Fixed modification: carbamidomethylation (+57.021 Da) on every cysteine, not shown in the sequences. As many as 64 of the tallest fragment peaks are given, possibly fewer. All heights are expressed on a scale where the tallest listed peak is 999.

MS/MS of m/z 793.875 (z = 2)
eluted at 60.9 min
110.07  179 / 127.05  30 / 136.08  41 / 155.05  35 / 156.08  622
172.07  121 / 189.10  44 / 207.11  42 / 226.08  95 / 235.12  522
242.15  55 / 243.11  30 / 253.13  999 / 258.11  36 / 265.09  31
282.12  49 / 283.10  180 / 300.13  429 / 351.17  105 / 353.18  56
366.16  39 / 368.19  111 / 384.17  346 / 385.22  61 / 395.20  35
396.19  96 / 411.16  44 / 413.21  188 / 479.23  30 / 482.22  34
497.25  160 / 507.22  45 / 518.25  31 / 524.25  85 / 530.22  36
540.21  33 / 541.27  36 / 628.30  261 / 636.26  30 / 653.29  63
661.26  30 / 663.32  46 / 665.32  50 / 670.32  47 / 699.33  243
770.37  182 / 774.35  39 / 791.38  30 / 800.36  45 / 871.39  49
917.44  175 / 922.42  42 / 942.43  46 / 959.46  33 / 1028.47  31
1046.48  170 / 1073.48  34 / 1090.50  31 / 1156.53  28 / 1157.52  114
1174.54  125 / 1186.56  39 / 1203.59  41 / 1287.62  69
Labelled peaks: 253.13: y2; 156.08: y1; 235.12: y2-H2O; 300.13: b3; 384.17: y3; 628.30: y5; 699.33: y6; 413.21: b4; 770.37: y7; 283.10: b3-NH3; 110.07: imm(H); 917.44: y8; 1046.48: y9; 497.25: y4; 1174.54: y10; 172.07: b2; 1157.52: y10-NH3; 396.19: b4-NH3; 524.25: b5-NH3; 1287.62: y11; 653.29: b6-NH3; 385.22: a4; 242.15: internal QL; 871.39: b8-NH3; 282.12: b3-H2O; 670.32: b6; 942.43: b9-NH3; 800.36: b7-NH3; 1203.59: b11; 1186.56: b11-NH3; 366.16: y3-H2O; 541.27: b5; 258.11: internal QE; 395.20: b4-H2O; 155.05: b2-NH3; 959.46: b9; 1090.50: b10; 1028.47: y9-H2O; 243.11: internal NQ; 1156.53: y10-H2O
First choice: GNQLQEFAAMLMPH
Match confidence: 0.98
Alternatives: none
PTMs: none
Bonds covered: 12 of 13
Protein match: COP9 signalosome complex subunit 4 (COPS4, Q9BT78)
Neutral mass: 1585.735 Da
Order not shown by the fragments: G1-N2

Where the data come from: Taxon: Homo sapiens. Peptide fragmentation: HCD.